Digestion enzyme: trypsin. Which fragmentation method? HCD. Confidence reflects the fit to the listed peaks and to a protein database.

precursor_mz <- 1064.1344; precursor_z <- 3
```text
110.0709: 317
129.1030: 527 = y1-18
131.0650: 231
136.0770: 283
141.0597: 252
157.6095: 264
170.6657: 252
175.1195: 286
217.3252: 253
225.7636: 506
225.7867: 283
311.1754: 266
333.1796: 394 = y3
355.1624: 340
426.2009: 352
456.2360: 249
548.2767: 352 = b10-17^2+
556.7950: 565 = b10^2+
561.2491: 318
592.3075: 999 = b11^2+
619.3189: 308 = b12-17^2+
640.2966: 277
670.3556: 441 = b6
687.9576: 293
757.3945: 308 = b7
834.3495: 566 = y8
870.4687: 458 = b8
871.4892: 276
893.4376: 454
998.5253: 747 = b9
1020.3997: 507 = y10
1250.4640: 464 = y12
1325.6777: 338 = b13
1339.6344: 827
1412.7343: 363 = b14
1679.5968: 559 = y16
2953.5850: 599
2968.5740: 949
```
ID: LREEAASLQNAAASVGENEDDADGDDDVGEK
Confidence: 90%
Error: -0.1 ppm; Bonds covered: 13 of 30; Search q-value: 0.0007; Order not shown by the fragments: L1-A6, G16-E19, A22-D23, G24-V28, G29-K31